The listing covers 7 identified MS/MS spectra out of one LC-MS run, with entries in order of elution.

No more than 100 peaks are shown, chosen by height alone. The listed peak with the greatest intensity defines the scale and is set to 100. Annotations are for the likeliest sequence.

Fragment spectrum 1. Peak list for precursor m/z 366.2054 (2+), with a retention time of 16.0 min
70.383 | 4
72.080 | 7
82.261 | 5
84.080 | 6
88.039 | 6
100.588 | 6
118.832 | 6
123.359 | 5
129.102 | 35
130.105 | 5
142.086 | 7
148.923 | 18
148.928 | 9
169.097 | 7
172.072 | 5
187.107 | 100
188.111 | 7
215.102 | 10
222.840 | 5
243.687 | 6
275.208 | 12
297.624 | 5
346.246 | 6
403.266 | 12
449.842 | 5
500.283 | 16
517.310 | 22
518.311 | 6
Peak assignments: y2 275.208, y3 346.246, y4 403.266, y5 517.310, b2 215.102, y1-18 129.102, y5-17 500.283, a1 88.039, a2 187.107, internal NG 172.072, V immonium 72.080, K-17 immonium 84.080, y1-18 isotope 130.105, a2 isotope 188.111, y5 isotope 518.311
Putative IDs:
* DVNGAKK [0.99]
Backbone bonds with an ion: 4 of 6

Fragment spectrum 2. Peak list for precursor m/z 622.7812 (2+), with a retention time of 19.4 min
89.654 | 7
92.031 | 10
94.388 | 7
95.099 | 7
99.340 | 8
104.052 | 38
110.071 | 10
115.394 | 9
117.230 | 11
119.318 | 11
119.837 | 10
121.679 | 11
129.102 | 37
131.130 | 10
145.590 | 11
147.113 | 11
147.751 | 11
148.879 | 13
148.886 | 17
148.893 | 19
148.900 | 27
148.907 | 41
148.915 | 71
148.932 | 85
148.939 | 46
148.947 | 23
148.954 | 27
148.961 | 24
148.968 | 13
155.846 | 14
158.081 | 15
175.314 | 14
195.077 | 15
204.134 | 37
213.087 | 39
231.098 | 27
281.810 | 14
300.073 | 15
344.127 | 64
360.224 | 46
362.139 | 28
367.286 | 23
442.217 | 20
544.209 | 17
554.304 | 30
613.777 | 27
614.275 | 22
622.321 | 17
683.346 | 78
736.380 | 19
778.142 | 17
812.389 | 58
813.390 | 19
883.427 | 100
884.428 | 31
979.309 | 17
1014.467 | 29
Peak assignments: y1 147.113, y2 204.134, y4 360.224, y6 554.304, y7 683.346, y8 812.389, y9 883.427, y9^2+ 442.217, y10 1014.467, b2 231.098, b3 362.139, y1-18 129.102, b2-18 213.087, b3-18 344.127, b5-18 544.209, parent-18^2+ 613.777, M immonium 104.052, H immonium 110.071, parent-18^2+ isotope 614.275, y8 isotope 813.390, y9 isotope 884.428
Putative IDs:
* ETMAEEGHGVGK [0.99]
Backbone bonds with an ion: 8 of 11

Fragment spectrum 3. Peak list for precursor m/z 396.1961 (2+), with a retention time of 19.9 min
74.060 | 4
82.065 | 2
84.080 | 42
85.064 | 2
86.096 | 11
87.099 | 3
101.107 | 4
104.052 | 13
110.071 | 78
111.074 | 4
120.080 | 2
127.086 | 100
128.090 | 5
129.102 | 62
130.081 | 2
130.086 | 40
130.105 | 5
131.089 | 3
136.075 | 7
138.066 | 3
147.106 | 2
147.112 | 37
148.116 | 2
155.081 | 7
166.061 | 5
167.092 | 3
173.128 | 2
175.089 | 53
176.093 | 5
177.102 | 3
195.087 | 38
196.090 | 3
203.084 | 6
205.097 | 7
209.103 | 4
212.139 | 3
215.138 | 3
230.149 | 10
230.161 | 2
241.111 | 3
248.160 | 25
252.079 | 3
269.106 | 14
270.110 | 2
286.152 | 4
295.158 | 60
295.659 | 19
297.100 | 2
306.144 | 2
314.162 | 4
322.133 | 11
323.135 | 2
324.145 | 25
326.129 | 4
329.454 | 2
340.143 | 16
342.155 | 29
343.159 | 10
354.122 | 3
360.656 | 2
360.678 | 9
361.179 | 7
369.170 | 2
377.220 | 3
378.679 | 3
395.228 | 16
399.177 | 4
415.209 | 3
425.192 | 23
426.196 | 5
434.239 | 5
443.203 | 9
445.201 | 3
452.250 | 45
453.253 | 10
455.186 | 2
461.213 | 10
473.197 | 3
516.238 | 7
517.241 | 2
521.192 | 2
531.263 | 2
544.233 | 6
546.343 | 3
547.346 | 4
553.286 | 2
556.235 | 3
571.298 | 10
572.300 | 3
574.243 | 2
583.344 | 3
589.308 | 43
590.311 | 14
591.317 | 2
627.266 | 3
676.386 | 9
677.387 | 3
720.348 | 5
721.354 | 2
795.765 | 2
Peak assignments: y1 147.112, y2 248.160, y4 452.250, y5 589.308, y5^2+ 295.158, y6 720.348, y6^2+ 360.678, b2 203.084, b3 340.143, b5 544.233, y1-18 129.102, y1-17 130.086, y2-18 230.149, y3-18 377.220, y4-18 434.239, y5-18 571.298, y5-18^2+ 286.152, b3-18 322.133, b6-18 627.266, a2 175.089, a5 516.238, internal HG-28 167.092, internal GF-28 177.102, internal HG 195.087, internal GF 205.097, internal MH-28 241.111, internal MH 269.106, internal GFT 306.144, internal MHG 326.129, internal HGF 342.155, internal HGFT 443.203, internal MHGF 473.197, T immonium 74.060, K-17 immonium 84.080, K immonium 101.107, M immonium 104.052, H immonium 110.071, F immonium 120.080, H immonium isotope 111.074, y1-18 isotope 130.105, y1-17 isotope 131.089, y1 isotope 148.116, a2 isotope 176.093, internal HG isotope 196.090, internal MH isotope 270.110, y5^2+ isotope 295.659, b3-18 isotope 323.135, internal HGF isotope 343.159, y6^2+ isotope 361.179, y4 isotope 453.253, a5 isotope 517.241, y5-18 isotope 572.300, y5 isotope 590.311, y5 2nd isotope 591.317, y6 isotope 721.354
Putative IDs:
* AMHGFTK [0.99]
Backbone bonds with an ion: 5 of 6

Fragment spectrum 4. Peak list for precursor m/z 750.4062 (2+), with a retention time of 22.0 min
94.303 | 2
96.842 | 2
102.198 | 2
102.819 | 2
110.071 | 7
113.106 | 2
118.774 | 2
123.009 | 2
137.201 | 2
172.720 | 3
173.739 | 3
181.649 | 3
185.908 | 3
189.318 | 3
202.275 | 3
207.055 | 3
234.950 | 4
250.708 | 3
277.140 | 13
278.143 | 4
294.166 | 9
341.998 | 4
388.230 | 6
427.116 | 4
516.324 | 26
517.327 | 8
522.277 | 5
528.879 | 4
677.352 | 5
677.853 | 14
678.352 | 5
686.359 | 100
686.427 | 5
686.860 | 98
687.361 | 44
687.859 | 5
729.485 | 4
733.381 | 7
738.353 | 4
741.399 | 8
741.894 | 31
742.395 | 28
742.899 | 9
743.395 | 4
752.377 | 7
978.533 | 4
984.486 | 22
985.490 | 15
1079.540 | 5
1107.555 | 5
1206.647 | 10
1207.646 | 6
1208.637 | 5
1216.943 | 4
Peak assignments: y4 516.324, y8 978.533, y10 1206.647, b2 294.166, b4 522.277, b8 984.486, b11^2+ 677.352, b2-17 277.140, parent-18^2+ 741.399, parent-17^2+ 741.894, H immonium 110.071, b2-17 isotope 278.143, y4 isotope 517.327, parent-17^2+ isotope 742.395, parent-17^2+ 2nd isotope 742.899, parent-17^2+ 3rd isotope 743.395, b8 isotope 985.490, y10 isotope 1207.646
Putative IDs:
* HRVELYADNVRK [0.90]
Backbone bonds with an ion: 4 of 11

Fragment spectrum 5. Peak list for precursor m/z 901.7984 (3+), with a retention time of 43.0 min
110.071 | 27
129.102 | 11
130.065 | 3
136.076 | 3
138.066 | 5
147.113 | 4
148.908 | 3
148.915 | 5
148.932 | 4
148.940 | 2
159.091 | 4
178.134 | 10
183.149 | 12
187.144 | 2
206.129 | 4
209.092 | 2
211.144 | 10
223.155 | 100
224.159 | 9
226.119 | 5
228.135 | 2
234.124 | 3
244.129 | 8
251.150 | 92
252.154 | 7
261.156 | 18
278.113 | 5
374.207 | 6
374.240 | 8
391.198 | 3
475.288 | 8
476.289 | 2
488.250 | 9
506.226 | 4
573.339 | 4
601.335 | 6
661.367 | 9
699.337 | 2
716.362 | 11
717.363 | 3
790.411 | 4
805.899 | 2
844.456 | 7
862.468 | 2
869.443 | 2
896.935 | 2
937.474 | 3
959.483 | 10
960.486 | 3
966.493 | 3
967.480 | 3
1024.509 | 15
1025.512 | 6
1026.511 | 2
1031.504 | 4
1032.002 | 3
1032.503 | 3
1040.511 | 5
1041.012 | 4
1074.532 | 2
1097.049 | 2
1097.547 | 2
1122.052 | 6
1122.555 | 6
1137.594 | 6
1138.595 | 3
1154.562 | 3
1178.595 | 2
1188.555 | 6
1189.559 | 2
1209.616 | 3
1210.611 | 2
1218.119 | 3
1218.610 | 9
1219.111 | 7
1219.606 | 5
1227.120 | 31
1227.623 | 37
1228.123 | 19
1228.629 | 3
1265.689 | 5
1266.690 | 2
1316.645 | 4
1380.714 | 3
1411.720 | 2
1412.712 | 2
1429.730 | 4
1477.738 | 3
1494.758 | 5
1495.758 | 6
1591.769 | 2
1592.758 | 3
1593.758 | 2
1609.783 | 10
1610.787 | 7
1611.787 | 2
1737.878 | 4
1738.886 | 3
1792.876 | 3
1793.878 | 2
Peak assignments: y1 147.113, y2 261.156, y3 374.240, y4 475.288, y5 661.367, y6 790.411, y7 937.474, y8 1024.509, y9 1137.594, y10 1265.689, y11 1380.714, y12 1494.758, y13 1609.783, y14 1737.878, y14^2+ 869.443, y17^2+ 1040.511, y18^2+ 1122.052, y19^2+ 1178.595, y20^2+ 1227.120, b2 251.150, b10 1209.616, y1-18 129.102, y2-17 244.129, y12-17 1477.738, y13-18 1591.769, y13-17 1592.758, y20-18^2+ 1218.119, y20-17^2+ 1218.610, a2 223.155, internal LP-28 183.149, internal LP 211.144, internal NL 228.135, internal YN 278.113, internal PIY 374.207, internal IYN 391.198, internal KISF 476.289, internal PIYN 488.250, internal YNLD 506.226, internal PIYNL 601.335, internal PIYNLD 716.362, H immonium 110.071, Y immonium 136.076, W immonium 159.091, a2 isotope 224.159, b2 isotope 252.154, internal PIYNLD isotope 717.363, y8 isotope 1025.512, y8 2nd isotope 1026.511, y17^2+ isotope 1041.012, y18^2+ isotope 1122.555, y9 isotope 1138.595, b10 isotope 1210.611, y20-17^2+ isotope 1219.111, y20-17^2+ 2nd isotope 1219.606, y20^2+ isotope 1227.623, y20^2+ 2nd isotope 1228.123, y20^2+ 3rd isotope 1228.629, y10 isotope 1266.690, y12 isotope 1495.758, y13-17 isotope 1593.758, y13 isotope 1610.787, y13 2nd isotope 1611.787, y14 isotope 1738.886
Putative IDs:
* HLPIYNLDKDNDKISFEWTINK [0.99]
Backbone bonds with an ion: 18 of 21

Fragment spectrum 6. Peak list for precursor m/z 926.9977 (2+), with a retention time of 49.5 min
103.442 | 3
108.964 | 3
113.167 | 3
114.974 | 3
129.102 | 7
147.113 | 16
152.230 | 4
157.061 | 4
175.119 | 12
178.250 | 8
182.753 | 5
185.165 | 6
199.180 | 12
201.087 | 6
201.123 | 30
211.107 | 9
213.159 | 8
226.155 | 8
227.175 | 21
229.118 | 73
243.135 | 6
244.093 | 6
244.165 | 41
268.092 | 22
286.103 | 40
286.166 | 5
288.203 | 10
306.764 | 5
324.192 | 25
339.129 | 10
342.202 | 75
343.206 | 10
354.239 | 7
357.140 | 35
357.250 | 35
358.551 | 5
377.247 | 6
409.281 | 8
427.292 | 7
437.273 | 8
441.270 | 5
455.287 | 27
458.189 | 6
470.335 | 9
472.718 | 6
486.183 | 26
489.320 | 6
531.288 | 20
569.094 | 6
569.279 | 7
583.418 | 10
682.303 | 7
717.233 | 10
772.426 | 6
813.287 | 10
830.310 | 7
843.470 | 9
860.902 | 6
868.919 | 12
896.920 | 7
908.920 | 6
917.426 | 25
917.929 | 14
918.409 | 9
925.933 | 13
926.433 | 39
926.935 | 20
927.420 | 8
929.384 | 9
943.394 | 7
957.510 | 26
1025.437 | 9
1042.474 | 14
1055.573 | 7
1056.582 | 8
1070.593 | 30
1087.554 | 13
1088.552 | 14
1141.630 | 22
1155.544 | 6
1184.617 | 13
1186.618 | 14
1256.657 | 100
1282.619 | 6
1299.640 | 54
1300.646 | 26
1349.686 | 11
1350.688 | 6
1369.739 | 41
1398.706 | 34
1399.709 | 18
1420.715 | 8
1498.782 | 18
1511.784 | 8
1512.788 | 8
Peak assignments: y1 147.113, y2 244.165, y3 357.250, y4 470.335, y5 583.418, y9 1055.573, y10 1184.617, y11 1299.640, y12 1398.706, y13 1511.784, b2 229.118, b3 342.202, b4 455.287, y1-18 129.102, y2-18 226.155, y11-17 1282.619, b2-18 211.107, b3-18 324.192, b4-18 437.273, a2 201.123, a4 427.292, internal LLVD 441.270, b3 isotope 343.206, y9 isotope 1056.582, y11 isotope 1300.646, y12 isotope 1399.709, y13 isotope 1512.788
Putative IDs:
* EVLLVDEDNNELILPK [0.99]
Backbone bonds with an ion: 11 of 15
Organism: Prevotella intermedia
Another precursor seems to contribute: VVSM[+15.9949]AYVGNVVDLWER, 2+, precursor 926.96. Ions: y1 175.119, y9 1087.554, y10 1186.618, y11 1349.686, y12 1420.715

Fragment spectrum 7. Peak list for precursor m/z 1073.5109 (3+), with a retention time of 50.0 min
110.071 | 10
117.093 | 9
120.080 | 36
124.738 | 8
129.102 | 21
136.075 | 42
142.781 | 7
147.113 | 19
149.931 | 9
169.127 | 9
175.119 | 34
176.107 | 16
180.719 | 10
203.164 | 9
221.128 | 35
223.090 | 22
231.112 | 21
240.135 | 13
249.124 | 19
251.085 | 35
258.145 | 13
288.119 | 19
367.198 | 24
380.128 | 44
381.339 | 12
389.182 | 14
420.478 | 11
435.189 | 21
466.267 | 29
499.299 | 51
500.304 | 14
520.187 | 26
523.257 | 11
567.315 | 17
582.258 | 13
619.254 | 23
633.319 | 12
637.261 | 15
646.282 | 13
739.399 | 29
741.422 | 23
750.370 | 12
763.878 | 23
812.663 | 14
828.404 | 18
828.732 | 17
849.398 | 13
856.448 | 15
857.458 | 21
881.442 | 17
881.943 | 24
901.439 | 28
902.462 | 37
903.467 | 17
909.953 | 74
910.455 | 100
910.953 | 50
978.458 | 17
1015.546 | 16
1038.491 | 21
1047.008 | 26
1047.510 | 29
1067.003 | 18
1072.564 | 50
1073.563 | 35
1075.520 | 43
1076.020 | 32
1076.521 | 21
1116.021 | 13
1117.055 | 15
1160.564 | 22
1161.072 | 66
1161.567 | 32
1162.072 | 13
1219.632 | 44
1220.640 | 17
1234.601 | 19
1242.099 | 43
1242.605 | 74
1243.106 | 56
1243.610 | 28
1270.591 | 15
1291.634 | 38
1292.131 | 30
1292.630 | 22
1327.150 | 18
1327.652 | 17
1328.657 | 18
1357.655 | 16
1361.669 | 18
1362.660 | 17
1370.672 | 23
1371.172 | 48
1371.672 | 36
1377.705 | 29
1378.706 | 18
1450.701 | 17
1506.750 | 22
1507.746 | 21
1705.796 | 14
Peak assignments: y1 147.113, y3 367.198, y4 466.267, y5 567.315, y7 739.399, y8 902.462, y9 1015.546, y11 1219.632, y13 1377.705, y14 1506.750, b2 249.124, b4 435.189, y1-18 129.102, b2-18 231.112, b7-18 646.282, a2 221.128, internal TVG-18 240.135, internal TVG 258.145, internal TAD 288.119, F immonium 120.080, Y immonium 136.075, y8 isotope 903.467, y11 isotope 1220.640, y13 isotope 1378.706, y14 isotope 1507.746
Putative IDs:
* FTADASASIYEKEEGIEGTFGLYTATVGYK [0.90]
Backbone bonds with an ion: 12 of 29

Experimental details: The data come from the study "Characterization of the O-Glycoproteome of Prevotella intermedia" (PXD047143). The analysed material came from Prevotella intermedia ATCC 25611 = DSM 20706. Recorded for this sample: strain: ATCC 25611. Enzymatic digestion was performed using trypsin. Acquired on Orbitrap Fusion Lumos.